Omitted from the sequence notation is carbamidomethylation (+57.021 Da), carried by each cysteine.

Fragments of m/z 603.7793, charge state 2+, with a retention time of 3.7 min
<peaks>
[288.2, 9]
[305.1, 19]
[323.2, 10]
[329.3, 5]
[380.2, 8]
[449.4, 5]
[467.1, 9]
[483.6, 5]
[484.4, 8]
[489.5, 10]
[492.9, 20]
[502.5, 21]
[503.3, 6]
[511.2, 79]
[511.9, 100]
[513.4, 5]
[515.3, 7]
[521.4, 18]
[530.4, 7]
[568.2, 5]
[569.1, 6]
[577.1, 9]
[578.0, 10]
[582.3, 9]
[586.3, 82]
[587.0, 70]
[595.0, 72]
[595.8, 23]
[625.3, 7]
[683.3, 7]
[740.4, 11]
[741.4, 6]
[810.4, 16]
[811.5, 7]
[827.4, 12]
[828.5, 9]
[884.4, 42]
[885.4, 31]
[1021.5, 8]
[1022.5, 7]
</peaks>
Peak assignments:
305.1  b3-H2O
323.2  b3
380.2  b4
467.1  b5
492.9  b11++
502.5  y11-H2O++
511.2  y11++
521.4  b12++
582.3  y6
595.0  prec-H2O++
625.3  b7
683.3  y7
740.4  y8
741.4  y8 isotope
810.4  b9
811.5  b9 isotope
827.4  y9
884.4  y10
1021.5  y11
Match: GQHGSGTGKSSGF, very high
Modifications: none
Chemical formula: C49H75N17O19
Monoisotopic mass: 1205.5425 Da
Precursor mass error: +1.3 ppm
Intensity explained: 48%
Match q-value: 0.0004
Organism: Homo sapiens
Precursor neutral mass: 1205.544 Da
Stretches of unproven order: G1-Q2, G8-K9

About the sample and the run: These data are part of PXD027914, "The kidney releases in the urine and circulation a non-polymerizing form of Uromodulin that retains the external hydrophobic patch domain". The origin of the sample is Homo sapiens. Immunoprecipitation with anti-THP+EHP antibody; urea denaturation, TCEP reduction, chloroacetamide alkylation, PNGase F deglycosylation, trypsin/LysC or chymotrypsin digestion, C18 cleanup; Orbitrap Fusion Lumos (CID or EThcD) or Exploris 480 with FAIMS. The sample: method: Orbitrap Fusion Lumos, chymotrypsin digest, CID. Protein digestion was performed with chymotrypsin. For these spectra the fragmentation method was CID. Low-resolution MS/MS; allow 0.5 m/z on fragment masses.